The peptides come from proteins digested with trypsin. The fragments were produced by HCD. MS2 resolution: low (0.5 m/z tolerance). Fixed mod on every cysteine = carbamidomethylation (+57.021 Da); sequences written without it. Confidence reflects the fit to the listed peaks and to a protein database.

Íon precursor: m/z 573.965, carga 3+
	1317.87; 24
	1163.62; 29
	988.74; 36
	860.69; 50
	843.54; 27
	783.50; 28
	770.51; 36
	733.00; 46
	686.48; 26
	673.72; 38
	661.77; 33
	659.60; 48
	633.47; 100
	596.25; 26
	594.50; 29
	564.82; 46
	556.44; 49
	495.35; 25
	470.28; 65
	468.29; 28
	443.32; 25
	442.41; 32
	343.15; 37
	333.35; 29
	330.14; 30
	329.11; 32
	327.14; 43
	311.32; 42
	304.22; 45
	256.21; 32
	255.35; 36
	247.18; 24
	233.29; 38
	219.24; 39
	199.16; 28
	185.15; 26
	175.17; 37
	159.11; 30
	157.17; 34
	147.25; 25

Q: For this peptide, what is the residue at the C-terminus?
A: R, that is, arginine.

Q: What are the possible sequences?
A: VGVFIDTQNLYHSAR (99%)

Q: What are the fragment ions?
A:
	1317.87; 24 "y11"
	1163.62; 29 "none"
	988.74; 36 "y8"
	860.69; 50 "y7 or b8"
	843.54; 27 "y7-NH3 or b8-NH3"
	783.50; 28 "none"
	770.51; 36 "none"
	733.00; 46 "y12(2+)"
	686.48; 26 "none"
	673.72; 38 "none"
	661.77; 33 "none"
	659.60; 48 "y11(2+)"
	633.47; 100 "y5"
	596.25; 26 "none"
	594.50; 29 "none"
	564.82; 46 "none"
	556.44; 49 "none"
	495.35; 25 "none"
	470.28; 65 "y4"
	468.29; 28 "none"
	443.32; 25 "none"
	442.41; 32 "none"
	343.15; 37 "none"
	333.35; 29 "y3"
	330.14; 30 "none"
	329.11; 32 "none"
	327.14; 43 "none"
	311.32; 42 "none"
	304.22; 45 "none"
	256.21; 32 "none"
	255.35; 36 "none"
	247.18; 24 "none"
	233.29; 38 "none"
	219.24; 39 "none"
	199.16; 28 "none"
	185.15; 26 "none"
	175.17; 37 "y1"
	159.11; 30 "none"
	157.17; 34 "b2"
	147.25; 25 "none"

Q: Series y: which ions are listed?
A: y1, y3, y4, y5, y8, y11 and y12.

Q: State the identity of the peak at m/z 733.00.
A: m/z: 733.00 | Ion: y12(2+) | Description: the last 12 residues (FIDTQNLYHSAR), charge 2+